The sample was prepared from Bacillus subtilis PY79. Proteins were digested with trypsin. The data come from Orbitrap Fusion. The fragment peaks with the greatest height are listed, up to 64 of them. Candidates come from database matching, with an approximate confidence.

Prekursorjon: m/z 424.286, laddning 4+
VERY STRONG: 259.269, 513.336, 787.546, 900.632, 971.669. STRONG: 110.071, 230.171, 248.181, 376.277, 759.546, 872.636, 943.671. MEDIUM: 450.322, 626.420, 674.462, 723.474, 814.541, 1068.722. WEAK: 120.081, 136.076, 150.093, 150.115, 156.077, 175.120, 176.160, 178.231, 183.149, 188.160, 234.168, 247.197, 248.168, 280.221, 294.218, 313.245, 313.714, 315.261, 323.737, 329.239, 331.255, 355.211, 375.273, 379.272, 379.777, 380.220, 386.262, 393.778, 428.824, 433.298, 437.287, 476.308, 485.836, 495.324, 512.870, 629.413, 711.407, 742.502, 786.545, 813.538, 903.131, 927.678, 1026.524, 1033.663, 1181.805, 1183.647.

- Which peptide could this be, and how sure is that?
  [+229.1629]-K[+229.1629]SLLAPLHK[+229.1629] - 0.99

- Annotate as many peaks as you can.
  110.071: imm. H, 230.171: tag ion, 294.218: b_1 2+, 313.714: y_3 2+, 376.277: y_1, 495.324: y_2-H2O, 513.336: y_2, 626.420: y_3, 674.462: b_2, 723.474: y_4, 759.546: a_3, 787.546: b_3, 872.636: a_4, 900.632: b_4, 943.671: a_5, 971.669: b_5, 1068.722: b_6, 1181.805: b_7

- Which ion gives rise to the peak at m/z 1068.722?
  Peak m/z 1068.722 -> b_6: the first 6 residues (KSLLAP), charge 1+.